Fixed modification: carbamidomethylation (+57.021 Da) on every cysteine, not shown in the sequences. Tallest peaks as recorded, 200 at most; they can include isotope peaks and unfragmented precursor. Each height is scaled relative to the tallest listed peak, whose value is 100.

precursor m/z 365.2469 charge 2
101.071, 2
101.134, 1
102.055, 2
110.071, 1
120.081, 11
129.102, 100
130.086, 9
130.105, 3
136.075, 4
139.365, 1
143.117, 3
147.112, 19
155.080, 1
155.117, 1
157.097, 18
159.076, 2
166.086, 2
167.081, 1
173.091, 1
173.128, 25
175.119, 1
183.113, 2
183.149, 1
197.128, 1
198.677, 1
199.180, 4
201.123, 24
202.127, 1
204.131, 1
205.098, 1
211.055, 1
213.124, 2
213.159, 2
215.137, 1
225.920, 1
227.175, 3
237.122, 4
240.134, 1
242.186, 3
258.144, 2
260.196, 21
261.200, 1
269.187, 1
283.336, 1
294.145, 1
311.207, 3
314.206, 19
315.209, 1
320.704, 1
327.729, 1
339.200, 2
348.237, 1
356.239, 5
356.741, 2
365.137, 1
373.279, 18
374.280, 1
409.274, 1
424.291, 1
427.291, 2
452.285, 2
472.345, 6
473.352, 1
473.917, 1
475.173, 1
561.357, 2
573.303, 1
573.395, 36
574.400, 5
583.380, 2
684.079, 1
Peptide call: GVTVILK, probability 98%
Modifications: none | Chemical formula: C34H64N8O9 | Calculated mass: 728.4796 Da | Matched intensity: 84% | Bond coverage: 5 of 6 | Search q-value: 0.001 | From protein: FAD/NAD(P)-binding domain-containing protein (AXG93_3833s1250, A0A176VN79) | Position in protein: 188-194 | Taxon: Marchantia polymorpha
Ions assigned:
- 129.102: a2
- 573.395: y5
- 173.128: int VT-CO
- 201.123: int VT
- 260.196: y2
- 147.112: y1
- 314.206: int TVI
- 157.097: b2
- 373.279: y3
- 130.086: y1-NH3
- 472.345: y4
- 574.400: y5 iso1
- 356.239: prec-H2O++
- 199.180: int IL-CO
- 130.105: a2 iso1
- 227.175: int IL
- 242.186: y2-H2O
- 356.741: prec-H2O++ iso1
- 258.144: b3
- 213.159: int VI
- 427.291: int TVIL
- 339.200: b4-H2O
- 452.285: b5-H2O
- 183.113: int VT-H2O
- 583.380: b6
- 261.200: y2 iso1
- 327.729: y6-H2O++
- 240.134: b3-H2O
- 202.127: int VT iso1
- 315.209: int TVI iso1
- 374.280: y3 iso1
- 473.352: y4 iso1

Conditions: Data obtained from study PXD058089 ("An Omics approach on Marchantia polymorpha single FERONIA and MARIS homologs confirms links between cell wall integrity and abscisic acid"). The sample comes from Marchantia polymorpha. Recorded for this sample: run type: fraction series; material: thallus with rhizoids; pooled conditions: Tak-1, Tak-2, Mpfer-1, Mpmri-1; extract: strong cation exchange fractionation; fraction: SCX fraction 5. Protease: trypsin. Acquisition details: instrument Q Exactive Plus, fragmentation HCD.